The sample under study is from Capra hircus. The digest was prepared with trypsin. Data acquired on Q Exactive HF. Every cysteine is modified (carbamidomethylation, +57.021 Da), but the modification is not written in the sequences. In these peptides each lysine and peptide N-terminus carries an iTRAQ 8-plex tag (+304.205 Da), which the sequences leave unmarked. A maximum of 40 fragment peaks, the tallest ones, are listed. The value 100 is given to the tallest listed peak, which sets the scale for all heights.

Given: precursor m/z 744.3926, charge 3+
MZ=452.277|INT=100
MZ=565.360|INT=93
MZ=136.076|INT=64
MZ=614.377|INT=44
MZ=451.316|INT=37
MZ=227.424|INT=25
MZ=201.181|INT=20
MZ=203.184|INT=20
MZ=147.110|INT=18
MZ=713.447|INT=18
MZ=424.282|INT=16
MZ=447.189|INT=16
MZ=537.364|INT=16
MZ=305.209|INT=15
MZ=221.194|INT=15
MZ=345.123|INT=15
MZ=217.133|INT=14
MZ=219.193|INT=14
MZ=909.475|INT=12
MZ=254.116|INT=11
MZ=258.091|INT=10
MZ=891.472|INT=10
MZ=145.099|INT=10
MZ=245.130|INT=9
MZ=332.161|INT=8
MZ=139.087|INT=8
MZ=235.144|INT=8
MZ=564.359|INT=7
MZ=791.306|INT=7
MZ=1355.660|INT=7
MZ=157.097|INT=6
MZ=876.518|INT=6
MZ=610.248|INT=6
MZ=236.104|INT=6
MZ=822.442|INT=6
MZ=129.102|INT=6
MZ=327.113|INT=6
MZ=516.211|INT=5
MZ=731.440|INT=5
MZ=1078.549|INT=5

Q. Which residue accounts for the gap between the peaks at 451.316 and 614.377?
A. A gap of 163.061 fits tyrosine (Y), residue mass 163.063.

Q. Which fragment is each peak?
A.
- 136.076: immonium Y
- 258.091: internal-PC
- 305.209: tag ion
- 327.113: internal-PCS-H2O
- 332.161: internal-SPF
- 345.123: internal-PCS
- 424.282: a1
- 451.316: y1
- 452.277: b1
- 537.364: a2
- 565.360: b2
- 610.248: internal-PFSDY
- 614.377: y2
- 713.447: y3
- 822.442: b4
- 876.518: y4
- 891.472: b5-H2O
- 909.475: b5
- 1355.660: b9

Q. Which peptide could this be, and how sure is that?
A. FIPCSPFSDYVYK
Probability: 99%

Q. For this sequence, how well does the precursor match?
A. We calculate m/z 744.3937, so the error is -1.5 ppm.

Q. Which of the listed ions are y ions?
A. y1, y2, y3 and y4.

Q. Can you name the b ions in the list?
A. b1, b2, b4, b5 and b9.